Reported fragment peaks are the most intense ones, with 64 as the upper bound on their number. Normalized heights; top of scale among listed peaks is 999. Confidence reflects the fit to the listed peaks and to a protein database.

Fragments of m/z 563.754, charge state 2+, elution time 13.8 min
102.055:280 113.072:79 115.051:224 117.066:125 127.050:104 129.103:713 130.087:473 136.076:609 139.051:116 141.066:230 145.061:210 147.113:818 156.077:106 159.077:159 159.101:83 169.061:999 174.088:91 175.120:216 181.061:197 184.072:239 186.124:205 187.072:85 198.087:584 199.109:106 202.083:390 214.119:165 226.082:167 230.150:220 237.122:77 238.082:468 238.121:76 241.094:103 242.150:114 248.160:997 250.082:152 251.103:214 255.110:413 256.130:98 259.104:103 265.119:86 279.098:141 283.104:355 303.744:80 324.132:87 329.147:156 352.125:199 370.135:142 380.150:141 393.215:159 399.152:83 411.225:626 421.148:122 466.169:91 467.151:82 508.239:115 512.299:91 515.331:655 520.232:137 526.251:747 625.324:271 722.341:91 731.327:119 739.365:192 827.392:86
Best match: EGGGSNVDYTK, 0.99
Elemental formula: C46H71N13O20
Monoisotopic mass: 1125.4938 Da
Explained intensity: 68%
Cleavages seen: 7 of 10
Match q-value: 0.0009
Residues whose order the peaks leave open: E1-G2, G3-S5
Assignments:
ion	m/z
b2-H2O+	169.061
y2+	248.160
y1+	147.113
y4+	526.251
y1-H2O+	129.103
y3+	411.225
imm Y	136.076
y1-NH3+	130.087
internal SN	202.083
b4-H2O+	283.104
a1+	102.055
y5+	625.324
internal SN-H2O	184.072
internal GG	115.051
y2-H2O+	230.150
internal DY-CO	251.103
internal GS	145.061
internal NV-CO	186.124
y6+	739.365
b3-H2O+	226.082
internal NV	214.119
a2+	159.077
y3-H2O+	393.215
internal NVD	329.147
b5-H2O+	370.135
internal DY	279.098
internal GS-CO	117.066
y4-H2O+	508.239
internal GS-H2O	127.050
internal GSN-H2O	241.094
internal GSN	259.104
y6-NH3+	722.341
internal SN-CO	174.088
internal YT	265.119
b2+	187.072
internal YT-CO	237.122

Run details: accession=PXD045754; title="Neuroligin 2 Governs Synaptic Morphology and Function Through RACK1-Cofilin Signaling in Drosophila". The specimen is from Drosophila melanogaster. Conditions of this sample: extract: affinity pull-down. Digestion enzyme: trypsin. The spectra come from Q Exactive, and fragmentation was by HCD.